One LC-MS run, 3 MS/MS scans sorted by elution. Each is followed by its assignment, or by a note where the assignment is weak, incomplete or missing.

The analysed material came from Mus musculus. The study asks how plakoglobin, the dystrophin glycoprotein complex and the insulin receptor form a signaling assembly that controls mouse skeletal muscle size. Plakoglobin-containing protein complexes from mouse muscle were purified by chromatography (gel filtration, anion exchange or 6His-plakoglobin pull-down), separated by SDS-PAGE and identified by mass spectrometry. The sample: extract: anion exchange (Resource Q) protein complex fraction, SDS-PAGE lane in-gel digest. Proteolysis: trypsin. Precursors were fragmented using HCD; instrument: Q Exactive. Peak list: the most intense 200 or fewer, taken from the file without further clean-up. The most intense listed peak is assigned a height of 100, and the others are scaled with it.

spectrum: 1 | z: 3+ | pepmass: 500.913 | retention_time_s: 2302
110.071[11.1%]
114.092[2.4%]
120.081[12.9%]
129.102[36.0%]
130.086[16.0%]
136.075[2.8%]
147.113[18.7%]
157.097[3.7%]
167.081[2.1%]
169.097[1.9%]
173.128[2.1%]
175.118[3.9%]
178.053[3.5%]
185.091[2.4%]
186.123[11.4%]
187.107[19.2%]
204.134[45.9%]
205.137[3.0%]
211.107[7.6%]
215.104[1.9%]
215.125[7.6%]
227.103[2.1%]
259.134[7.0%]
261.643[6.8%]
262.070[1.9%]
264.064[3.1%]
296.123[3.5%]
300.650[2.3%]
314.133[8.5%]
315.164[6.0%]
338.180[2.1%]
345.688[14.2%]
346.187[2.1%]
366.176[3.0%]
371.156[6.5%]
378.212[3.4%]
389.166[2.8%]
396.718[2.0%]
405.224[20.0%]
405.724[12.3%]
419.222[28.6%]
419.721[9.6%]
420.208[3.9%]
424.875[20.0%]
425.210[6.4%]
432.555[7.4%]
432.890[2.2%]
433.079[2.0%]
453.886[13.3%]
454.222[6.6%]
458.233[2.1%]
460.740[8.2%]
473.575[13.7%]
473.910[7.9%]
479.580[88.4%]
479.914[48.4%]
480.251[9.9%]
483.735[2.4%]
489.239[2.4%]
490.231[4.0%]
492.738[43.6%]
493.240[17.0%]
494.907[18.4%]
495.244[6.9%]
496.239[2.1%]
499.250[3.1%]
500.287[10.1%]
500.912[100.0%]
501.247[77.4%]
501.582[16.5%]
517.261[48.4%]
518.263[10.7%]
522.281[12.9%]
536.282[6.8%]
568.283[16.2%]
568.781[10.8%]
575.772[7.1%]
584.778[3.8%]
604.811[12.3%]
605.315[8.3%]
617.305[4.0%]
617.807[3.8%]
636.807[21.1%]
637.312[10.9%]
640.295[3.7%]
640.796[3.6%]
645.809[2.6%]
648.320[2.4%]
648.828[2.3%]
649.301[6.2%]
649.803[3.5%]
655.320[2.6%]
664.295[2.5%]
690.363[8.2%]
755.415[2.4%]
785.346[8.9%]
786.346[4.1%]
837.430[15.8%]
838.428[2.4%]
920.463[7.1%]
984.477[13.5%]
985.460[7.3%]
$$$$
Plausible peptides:
* [+27.9949]-LSHRPAFM[+15.9949]PSEGK	more likely than not
* LS[+27.9949]HRPAFM[+15.9949]PSEGK	less likely
The fragments leave the site open.
From protein: Alpha-actinin-3 (Actn3, O88990)
Observed mass: 1499.717 Da
Annotation under the best match: precursor(3+) at 500.912 | precursor-CH4SO(3+) at 479.580 | precursor(3+) M+1 at 501.247 | y5 at 517.261 | precursor-CH4SO(3+) M+1 at 479.914 | y2 at 204.134 | b8(2+) at 492.738 | y1-H2O at 129.102 | b7(2+) at 419.222 | y11(2+) at 636.807 | y11(3+) at 424.875 | y2-NH3 at 187.107 | y1 at 147.113 | precursor-H2O(3+) at 494.907 | b8(2+) M+1 at 493.240 | precursor(3+) M+2 at 501.582 | y10(2+) at 568.283 | y1-NH3 at 130.086 | b7 at 837.430 | b6(2+) at 345.688 | b8 at 984.477 | y12(3+) at 453.886 | b4 at 522.281 | Imm-F at 120.081 | y11-CH4SO(2+) at 604.811 | y2-H2O at 186.123 | Imm-H at 110.071 | y11(2+) M+1 at 637.312 | y10(2+) M+1 at 568.781 | y5 M+1 at 518.263 | precursor-CH4SO(3+) M+2 at 480.251 | b7(2+) M+1 at 419.721 | int. PSE at 314.133 | y11-CH4SO(2+) M+1 at 605.315 | b6 at 690.363 | b2-H2O at 211.107 | b10-H2O(2+) at 575.772 | y5(2+) at 259.134 | precursor-H2O(3+) M+1 at 495.244 | b4(2+) at 261.643 | y10-CH4SO(2+) at 536.282 | y12(3+) M+1 at 454.222 | int. PSEG at 371.156 | y11(3+) M+1 at 425.210 | b11(2+) at 649.301 | y3-H2O at 315.164 | y9(2+) at 490.231 | y4 at 420.208 | b10(2+) at 584.778 | int. PS-CO at 157.097 | b11-H2O(2+) at 640.295 | b11-H2O(2+) M+1 at 640.796 | int. PSE-H2O at 296.123 | b11(2+) M+1 at 649.803 | y5-H2O at 499.250 | y2 M+1 at 205.137 | b3 at 366.176 | y6 at 664.295 | b8-H2O(2+) at 483.735 | a1 at 114.092 | b7 M+1 at 838.428 | int. PS at 185.091 | b6(2+) M+1 at 346.187 | a3 at 338.180 | y9-CH4SO(2+) at 458.233 | int. PS-H2O at 167.081 | int. PA at 169.097

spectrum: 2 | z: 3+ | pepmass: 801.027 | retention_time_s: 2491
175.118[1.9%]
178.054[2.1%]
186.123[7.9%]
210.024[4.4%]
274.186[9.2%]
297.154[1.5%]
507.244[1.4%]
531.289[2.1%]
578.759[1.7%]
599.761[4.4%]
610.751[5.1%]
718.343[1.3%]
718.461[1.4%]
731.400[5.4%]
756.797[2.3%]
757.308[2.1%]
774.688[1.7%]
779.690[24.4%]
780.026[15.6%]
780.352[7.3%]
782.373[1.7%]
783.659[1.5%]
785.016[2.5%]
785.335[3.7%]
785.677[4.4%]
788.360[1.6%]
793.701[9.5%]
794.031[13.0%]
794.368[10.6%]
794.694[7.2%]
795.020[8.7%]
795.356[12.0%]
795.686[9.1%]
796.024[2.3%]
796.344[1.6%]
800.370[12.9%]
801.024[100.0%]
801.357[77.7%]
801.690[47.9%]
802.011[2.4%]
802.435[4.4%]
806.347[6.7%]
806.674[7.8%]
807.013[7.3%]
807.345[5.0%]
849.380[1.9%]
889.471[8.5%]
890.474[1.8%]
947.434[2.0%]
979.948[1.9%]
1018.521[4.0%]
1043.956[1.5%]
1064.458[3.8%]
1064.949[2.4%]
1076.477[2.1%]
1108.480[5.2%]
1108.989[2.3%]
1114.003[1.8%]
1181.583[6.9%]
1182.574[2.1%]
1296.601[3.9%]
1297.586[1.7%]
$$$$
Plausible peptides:
* GKEEM[+15.9949]LNQHDYESASLQEVR with a sodium ion in place of a proton (+21.982 Da) (unlocalised)	more likely than not
* GKEEMLNQH[+15.9949]DYESASLQEVR with a sodium ion in place of a proton (+21.982 Da); the site is not settled	less likely
The fragments leave the site open.
From protein: Alpha-actinin-3 (Actn3, O88990)
Observed mass: 2400.059 Da
Annotation under the best match: precursor(3+) at 801.024 | precursor(3+) M+1 at 801.357 | precursor(3+) M+2 at 801.690 | precursor-CH4SO(3+) at 779.690 | precursor-CH4SO(3+) M+1 at 780.026 | y2 at 274.186 | y8 at 889.471 | b2 at 186.123 | y10 at 1181.583 | y6 at 731.400 | y18(2+) at 1108.480 | b10(2+) at 610.751 | y9 at 1018.521 | y11 at 1296.601 | b18(2+) at 1064.458 | y18(2+) M+1 at 1108.989 | b12(2+) at 756.797 | y18-CH4SO(2+) at 1076.477 | y4 at 531.289 | y1 at 175.118 | y8 M+1 at 890.474 | y17(2+) at 1043.956 | b3-H2O at 297.154

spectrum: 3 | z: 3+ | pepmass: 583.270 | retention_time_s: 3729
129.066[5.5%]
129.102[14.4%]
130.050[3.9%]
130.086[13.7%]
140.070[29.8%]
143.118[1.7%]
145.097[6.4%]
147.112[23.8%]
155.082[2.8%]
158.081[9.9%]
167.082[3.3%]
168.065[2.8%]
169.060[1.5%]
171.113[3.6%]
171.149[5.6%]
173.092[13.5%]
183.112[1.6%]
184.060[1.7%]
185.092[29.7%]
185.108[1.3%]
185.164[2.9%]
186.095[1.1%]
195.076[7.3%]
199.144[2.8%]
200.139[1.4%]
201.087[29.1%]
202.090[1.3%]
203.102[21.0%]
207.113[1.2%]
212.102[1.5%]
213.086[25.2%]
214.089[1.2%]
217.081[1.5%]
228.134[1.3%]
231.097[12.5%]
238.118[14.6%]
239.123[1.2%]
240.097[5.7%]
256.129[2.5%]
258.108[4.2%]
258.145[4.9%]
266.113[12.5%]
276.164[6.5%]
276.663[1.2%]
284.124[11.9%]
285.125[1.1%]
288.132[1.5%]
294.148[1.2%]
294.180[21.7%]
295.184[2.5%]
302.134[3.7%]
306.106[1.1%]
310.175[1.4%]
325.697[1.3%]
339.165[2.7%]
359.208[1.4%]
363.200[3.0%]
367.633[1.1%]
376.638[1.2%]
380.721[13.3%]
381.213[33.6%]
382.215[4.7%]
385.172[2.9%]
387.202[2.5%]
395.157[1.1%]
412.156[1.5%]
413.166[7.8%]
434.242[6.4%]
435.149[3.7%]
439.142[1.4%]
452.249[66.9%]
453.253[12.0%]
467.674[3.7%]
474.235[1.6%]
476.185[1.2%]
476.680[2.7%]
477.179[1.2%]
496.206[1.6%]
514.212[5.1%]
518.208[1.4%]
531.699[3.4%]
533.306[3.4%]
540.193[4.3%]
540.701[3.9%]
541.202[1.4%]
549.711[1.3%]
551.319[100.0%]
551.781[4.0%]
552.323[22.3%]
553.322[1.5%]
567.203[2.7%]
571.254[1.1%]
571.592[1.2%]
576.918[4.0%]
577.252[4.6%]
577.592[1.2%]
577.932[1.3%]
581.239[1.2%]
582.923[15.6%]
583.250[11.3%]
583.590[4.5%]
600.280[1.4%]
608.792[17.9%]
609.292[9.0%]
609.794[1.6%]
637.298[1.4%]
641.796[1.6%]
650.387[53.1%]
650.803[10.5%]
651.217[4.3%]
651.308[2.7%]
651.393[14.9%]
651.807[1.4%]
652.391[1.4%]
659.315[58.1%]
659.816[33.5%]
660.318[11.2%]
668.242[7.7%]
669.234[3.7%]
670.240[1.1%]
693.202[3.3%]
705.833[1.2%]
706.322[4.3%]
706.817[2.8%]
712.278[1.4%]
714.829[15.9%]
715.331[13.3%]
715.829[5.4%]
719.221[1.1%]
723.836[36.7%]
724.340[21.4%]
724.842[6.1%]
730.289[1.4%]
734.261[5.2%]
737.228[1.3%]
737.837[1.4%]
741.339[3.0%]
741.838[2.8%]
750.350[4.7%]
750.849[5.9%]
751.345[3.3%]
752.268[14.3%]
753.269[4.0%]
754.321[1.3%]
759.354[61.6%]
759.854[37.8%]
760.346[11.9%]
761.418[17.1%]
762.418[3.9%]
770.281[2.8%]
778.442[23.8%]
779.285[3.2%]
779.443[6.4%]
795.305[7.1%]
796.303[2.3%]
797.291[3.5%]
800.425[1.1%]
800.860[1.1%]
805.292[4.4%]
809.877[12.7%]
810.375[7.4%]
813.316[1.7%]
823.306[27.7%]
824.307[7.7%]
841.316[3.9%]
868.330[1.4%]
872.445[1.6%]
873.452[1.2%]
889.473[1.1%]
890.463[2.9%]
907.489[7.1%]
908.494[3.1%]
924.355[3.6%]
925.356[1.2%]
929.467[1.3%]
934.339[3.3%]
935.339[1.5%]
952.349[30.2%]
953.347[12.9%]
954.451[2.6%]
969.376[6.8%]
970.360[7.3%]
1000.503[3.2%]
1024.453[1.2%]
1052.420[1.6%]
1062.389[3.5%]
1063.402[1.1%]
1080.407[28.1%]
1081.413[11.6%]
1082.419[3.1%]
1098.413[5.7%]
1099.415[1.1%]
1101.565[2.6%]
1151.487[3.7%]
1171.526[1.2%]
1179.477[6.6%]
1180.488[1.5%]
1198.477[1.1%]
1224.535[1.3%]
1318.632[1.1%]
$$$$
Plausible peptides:
* ETAETDTAEQVVASFK and a sodium ion in place of a proton (+21.982 Da), position not fixed by the fragments	highly likely
From protein: Alpha-actinin-3 (Actn3, O88990)
Observed mass: 1746.788 Da
Annotation: y5 at 551.319 | y4 at 452.249 | y14(2+) at 759.354 | y12(2+) at 659.315 | y6 at 650.387 | y14(2+) M+1 at 759.854 | y13(2+) at 723.836 | y3 at 381.213 | y12(2+) M+1 at 659.816 | b9-H2O at 952.349 | int. AE at 201.087 | b10-H2O at 1080.407 | b8-H2O at 823.306 | b2-H2O at 213.086 | y7 at 778.442 | y1 at 147.112 | y5 M+1 at 552.323 | y2 at 294.180 | y13(2+) M+1 at 724.340 | a2 at 203.102 | y11(2+) at 608.792 | y7-NH3 at 761.418 | y13-H2O(2+) at 714.829 | y1-H2O at 129.102 | b7-H2O at 752.268 | y1-NH3 at 130.086 | int. TA at 173.092 | y13-H2O(2+) M+1 at 715.331 | y7-H2O(2+) at 380.721 | b9-H2O M+1 at 953.347 | y15(2+) at 809.877 | b2 at 231.097 | y4 M+1 at 453.253 | b3-H2O at 284.124 | b10-H2O M+1 at 1081.413 | y12(2+) M+2 at 660.318 | y12-NH3(2+) at 650.803 | y11(2+) M+1 at 609.292 | b4-H2O at 413.166 | b8-H2O M+1 at 824.307 | y15(2+) M+1 at 810.375 | b9 at 970.360 | y8 at 907.489 | b11-H2O at 1179.477 | y5(2+) at 276.164 | y7 M+1 at 779.443 | int. TA-CO at 145.097 | y4-H2O at 434.242 | y13(2+) M+2 at 724.842 | y14-NH3(2+) at 750.849 | int. EQ-H2O at 240.097 | b10 at 1098.413 | int. VV-CO at 171.149 | y13-H2O(2+) M+2 at 715.829 | b5-H2O at 514.212 | int. VAS at 258.145 | y14-H2O(2+) at 750.350 | y3 M+1 at 382.215 | b6-H2O at 651.217 | int. EQ at 258.108 | b7-H2O M+1 at 753.269 | b8 at 841.316 | y7-NH3 M+1 at 762.418 | b6 at 669.234 | b3 at 302.134 | int. VA at 171.113 | y5-H2O at 533.306 | y14-NH3(2+) M+1 at 751.345 | y8 M+1 at 908.494 | b10-H2O M+2 at 1082.419 | y3-H2O at 363.200 | y8-NH3 at 890.463 | int. VV at 199.144 | b7 at 770.281 | int. TA-H2O at 155.082 | y12-NH3(2+) M+1 at 651.308 | y2 M+1 at 295.184 | a8 at 813.316 | int. VA-CO at 143.118 | y11(2+) M+2 at 609.794 | y5 M+2 at 553.322 | b11-H2O M+1 at 1180.488 | int. AETD[+21.9819] at 439.142 | int. QV-CO at 200.139 | y12-NH3(2+) M+2 at 651.807 | y11-NH3(2+) at 600.280 | int. QV at 228.134 | int. AE M+1 at 202.090 | y6(2+) at 325.697 | y5(2+) M+1 at 276.663 | b2-H2O M+1 at 214.089 | b6 M+1 at 670.240 | b10 M+1 at 1099.415 | b3-H2O M+1 at 285.125 | y8-H2O at 889.473